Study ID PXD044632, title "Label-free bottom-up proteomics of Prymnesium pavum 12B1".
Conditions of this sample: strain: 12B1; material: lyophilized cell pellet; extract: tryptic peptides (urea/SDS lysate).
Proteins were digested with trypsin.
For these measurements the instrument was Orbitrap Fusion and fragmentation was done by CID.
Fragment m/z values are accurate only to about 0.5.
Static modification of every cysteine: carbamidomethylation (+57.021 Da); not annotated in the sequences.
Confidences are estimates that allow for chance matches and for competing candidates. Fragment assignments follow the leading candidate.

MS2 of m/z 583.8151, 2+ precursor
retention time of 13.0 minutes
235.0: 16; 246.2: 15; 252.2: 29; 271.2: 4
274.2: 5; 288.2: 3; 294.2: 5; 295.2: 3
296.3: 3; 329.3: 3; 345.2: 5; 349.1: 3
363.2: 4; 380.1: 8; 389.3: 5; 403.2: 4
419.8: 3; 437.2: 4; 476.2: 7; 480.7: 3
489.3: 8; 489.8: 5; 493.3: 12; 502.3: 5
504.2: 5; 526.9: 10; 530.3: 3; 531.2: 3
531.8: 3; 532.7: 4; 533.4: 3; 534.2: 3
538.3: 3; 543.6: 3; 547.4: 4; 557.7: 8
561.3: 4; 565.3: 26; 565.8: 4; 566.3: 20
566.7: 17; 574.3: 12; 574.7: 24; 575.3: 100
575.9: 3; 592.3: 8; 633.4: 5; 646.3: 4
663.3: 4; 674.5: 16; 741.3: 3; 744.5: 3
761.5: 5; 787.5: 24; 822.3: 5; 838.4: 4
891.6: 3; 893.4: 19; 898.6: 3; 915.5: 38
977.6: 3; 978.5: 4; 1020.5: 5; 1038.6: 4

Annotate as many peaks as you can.
403.2 -> y4; 504.2 -> y5; 575.3 -> y6; 674.5 -> y7; 787.5 -> y8; 915.5 -> y9; 526.9 -> y10^2; 252.2 -> b2; 380.1 -> b3; 493.3 -> b4; 592.3 -> b5; 663.3 -> b6; 1020.5 -> b10; 271.2 -> y3-18; 898.6 -> y9-17; 235.0 -> b2-17; 363.2 -> b3-17; 476.2 -> b4-17; 574.3 -> b5-18; 646.3 -> b6-17; 574.7 -> prec-18^2

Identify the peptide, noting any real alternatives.
NHQLVATNAAK (99%)

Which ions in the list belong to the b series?
b2, b3, b4, b5, b6 and b10.

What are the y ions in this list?
y4, y5, y6, y7, y8, y9 and y10.

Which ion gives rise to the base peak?
At m/z 575.3: y6, corresponding to the last 6 residues (ATNAAK), charge 1+.

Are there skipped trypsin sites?
Count: 0.